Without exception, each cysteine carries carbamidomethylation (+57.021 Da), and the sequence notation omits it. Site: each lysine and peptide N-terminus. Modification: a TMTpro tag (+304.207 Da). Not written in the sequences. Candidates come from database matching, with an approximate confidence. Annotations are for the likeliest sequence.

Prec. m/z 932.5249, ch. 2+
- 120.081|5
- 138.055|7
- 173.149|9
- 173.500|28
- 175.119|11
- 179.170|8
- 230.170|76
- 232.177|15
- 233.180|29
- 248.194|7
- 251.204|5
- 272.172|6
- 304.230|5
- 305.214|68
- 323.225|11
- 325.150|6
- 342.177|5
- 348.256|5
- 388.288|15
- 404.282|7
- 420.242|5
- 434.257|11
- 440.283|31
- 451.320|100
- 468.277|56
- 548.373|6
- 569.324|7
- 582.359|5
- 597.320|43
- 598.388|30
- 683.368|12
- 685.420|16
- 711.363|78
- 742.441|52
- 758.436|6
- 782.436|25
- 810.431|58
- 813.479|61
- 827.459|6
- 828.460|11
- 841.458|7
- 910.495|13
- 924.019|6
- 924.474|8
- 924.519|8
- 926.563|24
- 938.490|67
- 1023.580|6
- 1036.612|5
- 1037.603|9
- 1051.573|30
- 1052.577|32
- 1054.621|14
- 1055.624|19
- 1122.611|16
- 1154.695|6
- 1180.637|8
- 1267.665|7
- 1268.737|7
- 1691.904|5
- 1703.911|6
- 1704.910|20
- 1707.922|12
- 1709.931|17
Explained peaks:
imm. F 120.081
intact tag 305.214
internal NVQ 342.177
a_1 440.283
y_1 451.320
b_1 468.277
a_2 569.324
b_2 597.320
y_2 598.388
a_3 683.368
y_3 685.420
b_3 711.363
y_4 742.441
a_4 782.436
b_4 810.431
y_5 813.479
a_5 910.495
parent-NH3++ 924.019
parent-NH3++ isotope 924.519
y_6 926.563
b_5 938.490
a_6 1023.580
y_7-H2O 1036.612
y_7-NH3 1037.603
b_6 1051.573
b_6 isotope 1052.577
y_7 1054.621
b_7 1122.611
What it could be: {"YENVQIAGSFK": "high, 99%"}
Modified residues: only the fixed ones
Formula: C73[13C]14H136N16[15N]4O24
Calculated monoisotopic mass: 1863.0387 Da
Explained intensity: 67%
Bonds covered: 10 of 10
Protein match: Serine dehydratase-like (Sdsl, A0A6N3IN21)
Observed mass: 1863.035 Da
Order not fixed by the main ion series: none

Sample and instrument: Organism: Rattus norvegicus. Sample conditions: material: whole brain. Proteolytic enzyme: trypsin. Data were collected with HCD fragmentation on Orbitrap Fusion.